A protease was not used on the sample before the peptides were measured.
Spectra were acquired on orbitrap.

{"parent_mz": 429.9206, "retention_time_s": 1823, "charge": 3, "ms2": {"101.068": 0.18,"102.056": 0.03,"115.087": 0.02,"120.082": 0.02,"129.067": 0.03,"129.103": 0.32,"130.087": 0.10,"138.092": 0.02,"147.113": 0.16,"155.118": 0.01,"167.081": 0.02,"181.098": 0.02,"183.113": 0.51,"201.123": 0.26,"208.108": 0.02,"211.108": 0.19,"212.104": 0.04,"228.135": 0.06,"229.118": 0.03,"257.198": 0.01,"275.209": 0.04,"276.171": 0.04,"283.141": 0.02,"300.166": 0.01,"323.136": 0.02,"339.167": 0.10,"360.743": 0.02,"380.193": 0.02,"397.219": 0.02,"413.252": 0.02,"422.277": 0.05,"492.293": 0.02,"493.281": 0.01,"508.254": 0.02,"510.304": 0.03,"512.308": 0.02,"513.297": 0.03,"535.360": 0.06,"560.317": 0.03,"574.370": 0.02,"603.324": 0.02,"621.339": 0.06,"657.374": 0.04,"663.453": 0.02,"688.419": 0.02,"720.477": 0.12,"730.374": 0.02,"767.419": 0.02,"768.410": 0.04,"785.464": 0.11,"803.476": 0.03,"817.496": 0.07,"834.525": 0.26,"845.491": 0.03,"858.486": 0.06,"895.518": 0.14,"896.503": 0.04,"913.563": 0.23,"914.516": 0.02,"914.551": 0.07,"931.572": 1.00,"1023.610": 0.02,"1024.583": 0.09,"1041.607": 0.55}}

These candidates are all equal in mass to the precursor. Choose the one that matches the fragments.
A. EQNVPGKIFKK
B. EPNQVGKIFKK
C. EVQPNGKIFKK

Answer C: EVQPNGKIFKK.

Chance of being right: 0.99
Peaks accounted for: {"a1": 102.056, "imm(F)": 120.082, "y1-H2O": 129.103, "y1-NH3": 130.087, "y1": 147.113, "a2": 201.123, "b2-H2O": 211.108, "internal-PN": 212.104, "internal-VQ": 228.135, "b2": 229.118, "y2-H2O": 257.198, "y2": 275.209, "internal-FK": 276.171, "internal-NGK": 300.166, "b3-H2O": 339.167, "y6(2+)": 360.743, "internal-PNGK": 397.219, "internal-NGKI": 413.252, "y3": 422.277, "internal-PNGKI": 510.304, "y4": 535.360, "internal-PNGKIF": 657.374, "y5": 663.453, "y6": 720.477, "y7-NH3": 817.496, "y7": 834.525, "y8-NH3": 914.551, "y8": 931.572}